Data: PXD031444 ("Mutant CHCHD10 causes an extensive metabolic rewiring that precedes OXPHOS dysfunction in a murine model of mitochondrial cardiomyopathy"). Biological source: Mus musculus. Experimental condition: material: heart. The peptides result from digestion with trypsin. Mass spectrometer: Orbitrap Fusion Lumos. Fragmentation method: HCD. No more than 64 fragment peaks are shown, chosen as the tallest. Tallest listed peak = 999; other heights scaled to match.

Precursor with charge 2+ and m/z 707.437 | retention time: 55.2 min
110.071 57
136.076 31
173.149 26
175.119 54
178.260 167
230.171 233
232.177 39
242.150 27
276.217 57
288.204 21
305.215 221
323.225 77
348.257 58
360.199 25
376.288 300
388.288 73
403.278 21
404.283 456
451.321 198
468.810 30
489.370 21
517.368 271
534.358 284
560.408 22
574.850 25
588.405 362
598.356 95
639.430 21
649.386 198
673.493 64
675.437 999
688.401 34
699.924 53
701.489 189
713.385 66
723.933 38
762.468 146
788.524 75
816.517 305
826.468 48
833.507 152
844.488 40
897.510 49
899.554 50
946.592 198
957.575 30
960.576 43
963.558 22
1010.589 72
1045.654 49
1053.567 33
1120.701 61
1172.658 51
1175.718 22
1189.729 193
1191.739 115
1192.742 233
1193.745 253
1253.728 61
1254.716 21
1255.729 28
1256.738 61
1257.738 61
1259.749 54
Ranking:
* (tmtpro)-VLAIDM(ox)K(tmtpro): 99%
Elemental formula: C51[13C]14H114N10[15N]4O17S
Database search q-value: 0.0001
Stretches of unproven order: none
Peaks accounted for:
y1 +K(tmtpro)	451.321
y2 +M(ox)	598.356
y3 +D	713.385
y4 +I	826.468
y5 +A	897.510
y6 +L	1010.589
b1 +(tmtpro)-V	404.283
b2 +L	517.368
b3 +A	588.405
b4 +I	701.489
b5 +D	816.517
b6 +M(ox)	963.558
y2-CH4SO	534.358
y3-CH4SO	649.386
y4-CH4SO	762.468
y5-CH4SO	833.507
y6-CH4SO	946.592
b6-CH4SO	899.554
a1	376.288
a2	489.370
a3	560.408
a4	673.493
a5	788.524
prec-CH4SO++	675.437
intact tag	305.215